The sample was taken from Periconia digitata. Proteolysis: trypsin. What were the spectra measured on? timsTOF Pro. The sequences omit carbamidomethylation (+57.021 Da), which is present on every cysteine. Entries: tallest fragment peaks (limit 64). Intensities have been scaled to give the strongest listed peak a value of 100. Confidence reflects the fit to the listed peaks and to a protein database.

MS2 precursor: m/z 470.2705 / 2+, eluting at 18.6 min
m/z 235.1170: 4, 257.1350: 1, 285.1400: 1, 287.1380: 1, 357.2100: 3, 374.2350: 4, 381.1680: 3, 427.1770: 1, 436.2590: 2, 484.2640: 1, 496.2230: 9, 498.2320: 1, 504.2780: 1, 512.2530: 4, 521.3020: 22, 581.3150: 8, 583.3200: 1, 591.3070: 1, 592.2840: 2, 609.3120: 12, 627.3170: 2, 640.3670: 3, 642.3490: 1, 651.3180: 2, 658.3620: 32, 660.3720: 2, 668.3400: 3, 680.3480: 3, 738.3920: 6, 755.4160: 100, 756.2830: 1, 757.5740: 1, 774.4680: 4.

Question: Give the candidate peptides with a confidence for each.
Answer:
- AIPHFNLK | very strong, 99%

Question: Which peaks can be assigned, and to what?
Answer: 755.42 (y6) | 658.36 (y5) | 521.30 (y4) | 609.31 (int PHFNL) | 496.22 (int PHFN) | 738.39 (y6-NH3) | 374.24 (y3) | 235.12 (int PH) | 680.35 (b6) | 357.21 (y3-NH3) | 504.28 (y4-NH3)

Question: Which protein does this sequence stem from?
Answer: L-type lectin-like domain-containing protein (PDIGIT_LOCUS8176, A0A9W4UGV6), residues 45 to 52.

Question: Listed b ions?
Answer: b6.

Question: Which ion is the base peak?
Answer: m/z 755.4160, ion y6, the last 6 residues (PHFNLK), charge 1+.